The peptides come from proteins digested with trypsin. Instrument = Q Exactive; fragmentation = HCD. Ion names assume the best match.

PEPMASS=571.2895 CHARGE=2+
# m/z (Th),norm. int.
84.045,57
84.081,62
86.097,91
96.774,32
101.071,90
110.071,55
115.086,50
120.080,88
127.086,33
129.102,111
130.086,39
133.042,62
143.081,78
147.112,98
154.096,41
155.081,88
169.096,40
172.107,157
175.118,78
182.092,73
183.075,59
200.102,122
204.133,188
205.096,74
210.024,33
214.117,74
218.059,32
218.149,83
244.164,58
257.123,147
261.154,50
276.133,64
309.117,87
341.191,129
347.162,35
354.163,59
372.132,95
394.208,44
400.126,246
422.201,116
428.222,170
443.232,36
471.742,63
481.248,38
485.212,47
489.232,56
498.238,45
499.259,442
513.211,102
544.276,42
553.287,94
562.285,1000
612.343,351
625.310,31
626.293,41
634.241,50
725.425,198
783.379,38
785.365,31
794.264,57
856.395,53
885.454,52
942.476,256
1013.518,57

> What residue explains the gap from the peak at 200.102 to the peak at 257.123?
The residue mass of glycine (G) is 57.021, which matches the gap of 57.021.

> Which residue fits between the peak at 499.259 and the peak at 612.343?
Difference 113.084, in line with leucine or isoleucine (L/I) (residue mass 113.084).

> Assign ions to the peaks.
147.112	y1
204.133	y2
341.191	y3
428.222	y4
499.259	y5
612.343	y6
725.425	y7
885.454	y8
443.232	y8²⁺
942.476	y9
471.742	y9²⁺
1013.518	y10
200.102	b2
257.123	b3
498.238	b10²⁺
129.102	y1-H2O
130.086	y1-NH3
481.248	y5-H2O
182.092	b2-H2O
183.075	b2-NH3
400.126	b4-NH3
513.211	b5-NH3
625.310	b6-H2O
626.293	b6-NH3
783.379	b8-H2O
489.232	b10-H2O²⁺
101.071	a1
172.107	a2
562.285	prec-H2O²⁺
218.059	int. GC(cam)
84.045	imm. Q-NH3
84.081	imm. K-NH3
86.097	imm. L/I
110.071	imm. H
133.042	imm. C(cam)

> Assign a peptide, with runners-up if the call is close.
QAGC(cam)LIASHGK (prob. 99%)